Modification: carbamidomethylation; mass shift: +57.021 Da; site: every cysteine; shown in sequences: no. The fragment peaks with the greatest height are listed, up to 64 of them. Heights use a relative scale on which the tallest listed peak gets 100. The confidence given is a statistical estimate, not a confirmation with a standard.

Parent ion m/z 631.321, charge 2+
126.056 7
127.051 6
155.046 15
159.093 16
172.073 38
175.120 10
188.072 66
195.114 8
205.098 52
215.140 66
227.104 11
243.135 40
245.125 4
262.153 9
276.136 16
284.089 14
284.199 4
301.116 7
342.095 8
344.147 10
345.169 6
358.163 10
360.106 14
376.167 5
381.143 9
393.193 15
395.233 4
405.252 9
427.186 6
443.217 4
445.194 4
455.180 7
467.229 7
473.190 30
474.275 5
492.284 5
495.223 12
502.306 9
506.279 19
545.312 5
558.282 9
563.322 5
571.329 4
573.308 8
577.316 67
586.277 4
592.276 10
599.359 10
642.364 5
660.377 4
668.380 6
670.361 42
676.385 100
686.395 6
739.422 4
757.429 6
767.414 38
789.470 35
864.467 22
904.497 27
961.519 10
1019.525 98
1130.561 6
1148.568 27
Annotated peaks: 175.120 is y1 +R, 262.153 is y2 +S, 393.193 is y3 +M, 506.279 is y4 +L, 577.316 is y5 +A, 676.385 is y6 +V, 789.470 is y7 +I, 904.497 is y8 +D, 1019.525 is y9 +D, 1148.568 is y10 +E, 243.135 is b2 +LE, 358.163 is b3 +D, 473.190 is b4 +D, 586.277 is b5 +I, 245.125 is y2-NH3, 376.167 is y3-NH3, 1130.561 is y10-H2O, 455.180 is b4-H2O, 215.140 is a2, 445.194 is a4, 558.282 is a5, 284.199 is internal IVA, 342.095 is internal EDD-H2O, 344.147 is internal DDI, 360.106 is internal EDD, 443.217 is internal DDIV
First choice: LEDDIVALMSR
Assignment confidence: fairly confident, 90%
Not ruled out: none close
Modifications: none; Molecular formula: C53H92N14O19S; Theoretical neutral mass: 1260.6384 Da; Bonds covered: 10 of 10; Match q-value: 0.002; Observed mass: 1260.627 Da; Stretches of unproven order: none

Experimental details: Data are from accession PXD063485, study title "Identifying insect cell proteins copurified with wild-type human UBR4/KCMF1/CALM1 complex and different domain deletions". Origin (species): Trichoplusia ni. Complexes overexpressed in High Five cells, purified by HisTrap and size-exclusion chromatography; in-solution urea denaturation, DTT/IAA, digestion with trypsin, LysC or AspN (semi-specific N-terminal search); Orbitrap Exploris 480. Recorded for this sample: strain: High Five cells; material: purified recombinant human UBR4/KCMF1/CALM1 complex with copurified insect proteins; extract: HisTrap affinity and size-exclusion purification. The protein sample was treated with trypsin for digestion. Run on Orbitrap Exploris 480, fragmented with HCD.